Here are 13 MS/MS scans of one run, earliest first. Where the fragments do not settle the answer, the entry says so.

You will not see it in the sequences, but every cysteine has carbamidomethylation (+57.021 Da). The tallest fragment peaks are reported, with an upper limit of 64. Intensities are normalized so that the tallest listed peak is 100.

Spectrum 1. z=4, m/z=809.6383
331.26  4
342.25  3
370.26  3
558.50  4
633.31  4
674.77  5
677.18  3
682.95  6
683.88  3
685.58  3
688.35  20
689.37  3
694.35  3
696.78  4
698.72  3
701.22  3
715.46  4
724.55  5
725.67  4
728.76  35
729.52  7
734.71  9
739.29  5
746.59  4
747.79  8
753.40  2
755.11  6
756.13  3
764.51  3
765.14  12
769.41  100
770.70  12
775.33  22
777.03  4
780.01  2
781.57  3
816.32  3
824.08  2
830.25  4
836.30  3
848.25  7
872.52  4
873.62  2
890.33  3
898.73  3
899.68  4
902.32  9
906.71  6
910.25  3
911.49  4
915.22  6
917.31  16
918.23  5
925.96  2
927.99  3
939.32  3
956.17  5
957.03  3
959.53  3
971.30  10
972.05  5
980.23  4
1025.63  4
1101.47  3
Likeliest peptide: KMGEFELAIVAGEFTDSEIM[Oxidation]VM[Oxidation]LGENGTGK
How sure: 35%
Other contenders: KM[Oxidation]GEFELAIVAGEFTDSEIM[Oxidation]VMLGENGTGK, 20%
The site of the modification is ambiguous.
Annotated peaks, assuming the first: y8 775.33, b13²⁺ 688.35

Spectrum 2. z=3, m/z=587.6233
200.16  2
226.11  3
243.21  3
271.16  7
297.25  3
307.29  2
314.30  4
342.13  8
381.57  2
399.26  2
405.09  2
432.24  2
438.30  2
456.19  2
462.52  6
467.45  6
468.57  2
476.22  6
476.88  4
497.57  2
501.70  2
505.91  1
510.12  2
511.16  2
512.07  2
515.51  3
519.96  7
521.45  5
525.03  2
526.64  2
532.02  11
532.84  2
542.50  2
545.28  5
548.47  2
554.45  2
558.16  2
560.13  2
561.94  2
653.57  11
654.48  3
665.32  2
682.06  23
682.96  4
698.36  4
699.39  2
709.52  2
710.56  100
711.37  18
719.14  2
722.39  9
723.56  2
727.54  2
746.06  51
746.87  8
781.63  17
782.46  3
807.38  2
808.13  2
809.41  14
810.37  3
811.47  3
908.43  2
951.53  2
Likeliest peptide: AGAAAGGPGVSGVCVCKSR
How sure: 90%
PTMs: only the fixed ones; Theoretical neutral mass: 1759.8458 Da; Precursor mass error: +1.3 ppm; Intensity explained: 58%; Taxon: Homo sapiens
Annotated peaks: y6 809.41, y12²⁺ 653.57, y13²⁺ +G 682.06, y14²⁺ +G 710.56, y15²⁺ +A 746.06, y16²⁺ +A 781.63, b4 271.16, b5 +A 342.13, b10 709.52, b13²⁺ +SGV 476.88, y6+i 810.37

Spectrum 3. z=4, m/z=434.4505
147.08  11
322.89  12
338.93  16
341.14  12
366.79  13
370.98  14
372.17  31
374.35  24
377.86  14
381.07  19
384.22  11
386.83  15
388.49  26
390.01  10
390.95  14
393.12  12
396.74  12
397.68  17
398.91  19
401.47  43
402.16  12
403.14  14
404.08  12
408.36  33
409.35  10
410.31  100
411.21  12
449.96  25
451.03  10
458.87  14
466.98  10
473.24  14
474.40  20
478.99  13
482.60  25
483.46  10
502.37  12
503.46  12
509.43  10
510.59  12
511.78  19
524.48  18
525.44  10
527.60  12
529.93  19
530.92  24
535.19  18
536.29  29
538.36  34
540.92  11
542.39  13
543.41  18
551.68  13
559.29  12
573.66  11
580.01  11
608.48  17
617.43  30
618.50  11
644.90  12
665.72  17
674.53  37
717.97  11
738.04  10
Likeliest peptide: QEEEMQAKEDELQK
How sure: 40%
Annotated peaks: y1 +K 147.08, b11²⁺ 674.53

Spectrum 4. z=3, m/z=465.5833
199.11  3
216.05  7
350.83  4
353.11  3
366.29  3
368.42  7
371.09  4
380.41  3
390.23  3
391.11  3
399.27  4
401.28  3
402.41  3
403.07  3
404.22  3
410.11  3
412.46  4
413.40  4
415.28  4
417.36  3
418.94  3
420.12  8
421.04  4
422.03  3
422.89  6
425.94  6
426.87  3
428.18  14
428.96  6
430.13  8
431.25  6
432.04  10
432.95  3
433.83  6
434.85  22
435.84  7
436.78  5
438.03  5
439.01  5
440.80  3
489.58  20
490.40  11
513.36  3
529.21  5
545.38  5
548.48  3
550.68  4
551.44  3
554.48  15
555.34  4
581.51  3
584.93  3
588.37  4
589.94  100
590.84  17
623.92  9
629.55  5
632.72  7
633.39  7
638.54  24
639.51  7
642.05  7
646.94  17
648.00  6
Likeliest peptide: AFAKALGVM[Oxidation]DDLK
How sure: 50%
Annotated peaks: y9²⁺ 489.58

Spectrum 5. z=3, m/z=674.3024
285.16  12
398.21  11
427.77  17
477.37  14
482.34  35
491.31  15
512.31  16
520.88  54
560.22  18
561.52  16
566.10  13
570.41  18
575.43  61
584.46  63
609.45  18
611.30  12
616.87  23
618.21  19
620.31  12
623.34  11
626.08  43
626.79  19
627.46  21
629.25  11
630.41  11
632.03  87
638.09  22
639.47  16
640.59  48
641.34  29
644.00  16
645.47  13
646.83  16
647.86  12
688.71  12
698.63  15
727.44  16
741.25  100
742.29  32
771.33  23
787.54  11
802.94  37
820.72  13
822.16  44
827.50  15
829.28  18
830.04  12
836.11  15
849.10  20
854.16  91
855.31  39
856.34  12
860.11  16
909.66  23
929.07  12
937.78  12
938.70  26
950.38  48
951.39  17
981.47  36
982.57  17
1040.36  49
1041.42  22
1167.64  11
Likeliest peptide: THYGPGTGPIWLDDM[Oxidation]GCK
How sure: 90%
PTMs: oxidation on M15; Theoretical neutral mass: 2019.8819 Da; Precursor mass error: +1.7 ppm; Intensity explained: 55%; Taxon: Homo sapiens
Annotated peaks: y6 741.25, y7 +L 854.16, y7²⁺ 427.77, y8 +W 1040.36, y8²⁺ 520.88, b8 771.33, b10 +PI 981.47, b10²⁺ 491.31, b11 +W 1167.64, b11²⁺ 584.46, b13²⁺ +LD 698.63, b15²⁺ +DM[Oxidation] 829.28, b17²⁺ +GC 937.78, b10-H2O²⁺ 482.34, b11-H2O²⁺ 575.43, b12-H2O²⁺ 632.03, b17-H2O²⁺ 929.07, y5 or y10²⁺ 626.08, y17³⁺ or b12²⁺ 640.59, y6+i 742.29, y7+i 855.31, b10+i 982.57, y8+i 1041.42

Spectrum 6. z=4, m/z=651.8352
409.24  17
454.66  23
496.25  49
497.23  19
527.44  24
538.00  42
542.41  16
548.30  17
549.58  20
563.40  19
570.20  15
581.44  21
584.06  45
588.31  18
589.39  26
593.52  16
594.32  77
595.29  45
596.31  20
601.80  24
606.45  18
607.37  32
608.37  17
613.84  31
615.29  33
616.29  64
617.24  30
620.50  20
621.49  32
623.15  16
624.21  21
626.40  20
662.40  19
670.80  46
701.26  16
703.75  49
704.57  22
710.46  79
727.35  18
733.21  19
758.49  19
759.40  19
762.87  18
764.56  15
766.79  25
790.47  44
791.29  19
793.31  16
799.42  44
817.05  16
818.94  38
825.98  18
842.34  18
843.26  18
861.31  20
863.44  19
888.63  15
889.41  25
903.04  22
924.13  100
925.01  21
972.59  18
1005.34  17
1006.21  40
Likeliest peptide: KITGIITTGSTMVEHNYYVSAYR
How sure: 99%
PTMs: none; Theoretical neutral mass: 2603.3054 Da; Precursor mass error: +2.4 ppm; Intensity explained: 22%; Taxon: Homo sapiens
Annotated peaks: y3 +AYR 409.24, y4 +S 496.25, y6 +YV 758.49, y13²⁺ 817.05, b6 626.40, b7 +T 727.35, b10 +TGS 972.59, b16²⁺ 842.34, b17²⁺ +Y 924.13, b18³⁺ +Y 670.80, b19³⁺ +V 703.75, y4+i 497.23

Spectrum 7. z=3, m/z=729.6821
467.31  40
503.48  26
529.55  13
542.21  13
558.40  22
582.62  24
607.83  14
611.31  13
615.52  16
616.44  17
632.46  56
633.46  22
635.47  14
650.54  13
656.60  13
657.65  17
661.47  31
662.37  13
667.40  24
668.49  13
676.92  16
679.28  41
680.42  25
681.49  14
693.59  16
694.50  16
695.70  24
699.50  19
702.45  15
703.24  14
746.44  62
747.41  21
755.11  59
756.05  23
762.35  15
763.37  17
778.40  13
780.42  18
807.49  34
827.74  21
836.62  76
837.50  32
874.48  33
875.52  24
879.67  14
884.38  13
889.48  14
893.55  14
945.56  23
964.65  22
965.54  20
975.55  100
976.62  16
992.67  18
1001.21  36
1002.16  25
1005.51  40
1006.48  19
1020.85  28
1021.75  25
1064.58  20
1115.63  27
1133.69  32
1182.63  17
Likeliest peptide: GESELYTSDTVMQNPQFIK
How sure: 90%
PTMs: none; Theoretical neutral mass: 2186.0201 Da; Precursor mass error: +2.0 ppm; Intensity explained: 36%; Taxon: Homo sapiens
Annotated peaks: y5 632.46, y6 +N 746.44, y7 +Q 874.48, y8 +M 1005.51, y13²⁺ 755.11, y14²⁺ +Y 836.62, y17²⁺ +SEL 1001.21, b6 679.28, b7 +T 780.42, b10²⁺ +SDT 542.21, b14²⁺ 778.40, b17²⁺ +PQF 964.65, b7-H2O 762.35, y5+i 633.46, y6+i 747.41, y7+i 875.52, y8+i 1006.48

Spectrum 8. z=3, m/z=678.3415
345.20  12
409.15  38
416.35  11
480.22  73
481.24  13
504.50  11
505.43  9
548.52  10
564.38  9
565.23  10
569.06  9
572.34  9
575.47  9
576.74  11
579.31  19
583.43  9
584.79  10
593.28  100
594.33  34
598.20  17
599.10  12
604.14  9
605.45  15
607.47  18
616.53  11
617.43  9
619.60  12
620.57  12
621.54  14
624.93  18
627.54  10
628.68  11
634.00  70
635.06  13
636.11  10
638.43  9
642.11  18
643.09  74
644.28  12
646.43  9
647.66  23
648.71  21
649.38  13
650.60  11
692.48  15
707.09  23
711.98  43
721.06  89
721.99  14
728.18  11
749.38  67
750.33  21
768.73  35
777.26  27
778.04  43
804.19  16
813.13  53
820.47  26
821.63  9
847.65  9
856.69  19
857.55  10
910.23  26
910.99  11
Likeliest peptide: TLDDGLGHGTFVAGVIASM[Oxidation]R
How sure: 90%
PTMs: oxidation on M19; Theoretical neutral mass: 2032.0048 Da; Precursor mass error: -1.0 ppm; Intensity explained: 55%; Taxon: Homo sapiens
Annotated peaks: y3 +SM[Oxidation]R 409.15, y4 +A 480.22, y5 +I 593.28, y6 +V 692.48, y7 +G 749.38, y8 +A 820.47, y18²⁺ 910.23, b12²⁺ 607.47, b13²⁺ +A 643.09, b15²⁺ +GV 721.06, b17²⁺ +IA 813.13, b18²⁺ +S 856.69, b13-H2O²⁺ 634.00, b15-H2O²⁺ 711.98, y4+i 481.24, y5+i 594.33, y7+i 750.33, y8+i 821.63

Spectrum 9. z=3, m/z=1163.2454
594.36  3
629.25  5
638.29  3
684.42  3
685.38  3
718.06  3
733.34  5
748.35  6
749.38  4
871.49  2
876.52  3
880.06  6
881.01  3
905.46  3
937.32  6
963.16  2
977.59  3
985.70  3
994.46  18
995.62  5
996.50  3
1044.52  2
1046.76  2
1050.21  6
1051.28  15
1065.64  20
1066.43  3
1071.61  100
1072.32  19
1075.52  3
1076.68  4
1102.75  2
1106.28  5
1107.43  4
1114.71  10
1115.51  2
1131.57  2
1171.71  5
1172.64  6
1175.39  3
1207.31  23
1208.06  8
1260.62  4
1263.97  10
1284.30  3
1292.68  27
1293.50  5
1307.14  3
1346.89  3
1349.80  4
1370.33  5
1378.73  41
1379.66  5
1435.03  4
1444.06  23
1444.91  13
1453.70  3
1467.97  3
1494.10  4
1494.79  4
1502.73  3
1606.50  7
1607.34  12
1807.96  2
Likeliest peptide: YLPEVMGDGLANQINNPEVEVDITKPDM[Oxidation]TIR
How sure: 99%
PTMs: oxidation on M28; Theoretical neutral mass: 3486.7011 Da; Precursor mass error: +3.8 ppm; Intensity explained: 49%; Taxon: Homo sapiens
Annotated peaks: y6 748.35, y7 +K 876.52, y8 +T 977.59, y15²⁺ 880.06, y17²⁺ +NN 994.46, y19²⁺ +QI 1114.71, y20²⁺ +N 1171.71, y21²⁺ +A 1207.31, y22²⁺ +L 1263.97, y24²⁺ +DG 1349.80, y26²⁺ +MG 1444.06, y29²⁺ +PEV 1606.50, y29³⁺ 1071.61, b6 733.34, b8 +GD 905.46, b10 +GL 1075.52, b12 +AN 1260.62, y29-NH3³⁺ or y29-H2O³⁺ 1065.64, y6+i 749.38

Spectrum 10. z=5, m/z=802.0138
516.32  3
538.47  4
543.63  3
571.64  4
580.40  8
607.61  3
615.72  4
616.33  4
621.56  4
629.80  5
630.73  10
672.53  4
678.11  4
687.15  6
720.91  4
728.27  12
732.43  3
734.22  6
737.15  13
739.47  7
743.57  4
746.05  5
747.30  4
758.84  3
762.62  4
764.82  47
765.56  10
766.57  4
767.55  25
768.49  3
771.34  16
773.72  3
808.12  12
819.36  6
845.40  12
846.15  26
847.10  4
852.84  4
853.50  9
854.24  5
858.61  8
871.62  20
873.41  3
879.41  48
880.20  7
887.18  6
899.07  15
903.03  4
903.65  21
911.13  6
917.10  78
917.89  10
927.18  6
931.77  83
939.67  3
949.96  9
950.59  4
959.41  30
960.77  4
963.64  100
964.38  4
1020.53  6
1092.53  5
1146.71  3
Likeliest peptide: GVQIQAHPSQLVLTLEGEDLGELDKAM[Oxidation]QHISYLNSR
How sure: 90%
PTMs: oxidation on M27; Theoretical neutral mass: 4005.0266 Da; Precursor mass error: +1.5 ppm; Intensity explained: 27%; Taxon: Homo sapiens
Annotated peaks: y6 739.47, y20²⁺ 1146.71, y20³⁺ 764.82, y21³⁺ +E 808.12, y23³⁺ +TL 879.41, y24³⁺ +L 917.10, y25³⁺ +V 949.96, b14²⁺ 737.15

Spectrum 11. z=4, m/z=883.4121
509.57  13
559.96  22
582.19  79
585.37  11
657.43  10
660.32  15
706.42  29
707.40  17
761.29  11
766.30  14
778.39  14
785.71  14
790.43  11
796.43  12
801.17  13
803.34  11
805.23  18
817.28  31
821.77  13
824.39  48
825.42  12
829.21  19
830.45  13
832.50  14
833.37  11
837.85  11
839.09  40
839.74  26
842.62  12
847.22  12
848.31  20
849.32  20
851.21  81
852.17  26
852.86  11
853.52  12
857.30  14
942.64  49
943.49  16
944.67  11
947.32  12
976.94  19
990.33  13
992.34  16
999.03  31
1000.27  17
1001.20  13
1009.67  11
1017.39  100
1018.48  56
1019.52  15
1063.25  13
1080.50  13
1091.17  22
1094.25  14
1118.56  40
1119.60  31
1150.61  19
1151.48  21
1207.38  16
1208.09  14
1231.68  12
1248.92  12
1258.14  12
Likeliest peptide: VEAVDADCSPQFSQICSYEIITPDVPFTVDK
How sure: 90%
PTMs: only the fixed ones; Theoretical neutral mass: 3529.6269 Da; Precursor mass error: -2.2 ppm; Intensity explained: 37%; Taxon: Homo sapiens
Annotated peaks: y6 706.42, y7 +V 805.23, y9 +PD 1017.39, y10 +T 1118.56, y10²⁺ 559.96, y11 +I 1231.68, y16²⁺ 942.64, y17²⁺ +I 999.03, y18²⁺ +Q 1063.25, b6 585.37, b9 +DCS 947.32, b15²⁺ 824.39, b20²⁺ 1150.61, y6+i 707.40, y9+i 1018.48, y10+i 1119.60

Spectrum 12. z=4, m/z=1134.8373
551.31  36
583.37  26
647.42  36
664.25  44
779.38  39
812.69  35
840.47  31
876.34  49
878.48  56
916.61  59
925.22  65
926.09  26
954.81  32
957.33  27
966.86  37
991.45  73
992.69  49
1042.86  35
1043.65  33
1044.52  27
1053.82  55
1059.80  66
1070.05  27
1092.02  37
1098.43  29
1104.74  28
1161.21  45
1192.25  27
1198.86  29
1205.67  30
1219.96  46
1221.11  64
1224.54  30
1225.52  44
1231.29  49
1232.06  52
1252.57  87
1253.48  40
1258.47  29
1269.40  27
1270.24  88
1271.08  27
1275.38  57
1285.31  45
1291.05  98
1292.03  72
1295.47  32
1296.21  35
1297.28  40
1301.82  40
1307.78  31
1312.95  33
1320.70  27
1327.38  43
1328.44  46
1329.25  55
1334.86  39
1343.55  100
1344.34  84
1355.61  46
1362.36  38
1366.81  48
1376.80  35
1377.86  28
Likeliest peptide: KRQVAFFILLM[Oxidation]LWGEVGSESIQYSVLEETESGTFVANLTK
How sure: 40%
Other contenders: AIPYMQVILMLTTDLDGEDEKDKGALDNLLSQLIAELGM[Oxidation]DK, 5%
Another sequence also explains some of the peaks.
Annotated peaks, assuming the first: y24²⁺ 1295.47, b5 583.37, b15²⁺ 925.22, b22²⁺ 1275.38, b10-H2O 1198.86

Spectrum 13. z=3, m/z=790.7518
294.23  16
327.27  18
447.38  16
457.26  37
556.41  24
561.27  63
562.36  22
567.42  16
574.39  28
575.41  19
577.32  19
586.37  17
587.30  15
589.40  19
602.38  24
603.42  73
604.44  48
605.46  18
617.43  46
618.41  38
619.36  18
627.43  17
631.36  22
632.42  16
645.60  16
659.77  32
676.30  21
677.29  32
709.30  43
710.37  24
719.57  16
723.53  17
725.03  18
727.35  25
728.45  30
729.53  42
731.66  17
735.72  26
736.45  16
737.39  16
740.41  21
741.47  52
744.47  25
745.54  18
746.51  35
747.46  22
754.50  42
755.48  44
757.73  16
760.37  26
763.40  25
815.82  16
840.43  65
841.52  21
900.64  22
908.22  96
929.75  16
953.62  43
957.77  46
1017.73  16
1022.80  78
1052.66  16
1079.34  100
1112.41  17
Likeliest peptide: NVIGEGGISSSAVM[Oxidation]VLVNAVYFK
How sure: 99%
PTMs: oxidation on M14; Theoretical neutral mass: 2369.2301 Da; Precursor mass error: +1.5 ppm; Intensity explained: 40%; Taxon: Homo sapiens
Annotated peaks: y2 +FK 294.23, y3 +Y 457.26, y4 +V 556.41, y6 +NA 741.47, y7 +V 840.43, y8 +L 953.62, y9 +V 1052.66, y18²⁺ 929.75, y20²⁺ +GE 1022.80, y21²⁺ +I 1079.34, b3 +NVI 327.27, b8 740.41, b13²⁺ 586.37, b14²⁺ +M[Oxidation] 659.77, b15²⁺ +V 709.30, b19²⁺ 908.22, b20²⁺ +V 957.77, y5 or b7 627.43, y15²⁺ or b17²⁺ 815.82, y7+i 841.52

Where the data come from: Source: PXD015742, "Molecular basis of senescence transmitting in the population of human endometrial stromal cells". Material from Homo sapiens was analysed. Serum-free conditioned medium (16 h) lyophilized, TCA-precipitated, SDS-PAGE (8 gel lanes), in-gel trypsin digestion; nanoLC C18, LTQ Orbitrap Velos, CID and HCD, triplicate injections, spectral counting. Conditions of this sample: strain: endometrial stromal cells from menstrual blood; material: conditioned medium (secretome); treatment: untreated (young control); medium: serum-free DMEM/F12, 16 h conditioning. Proteins were digested with trypsin. The instrument was LTQ Orbitrap Velos. Fragment m/z values are accurate only to about 0.5.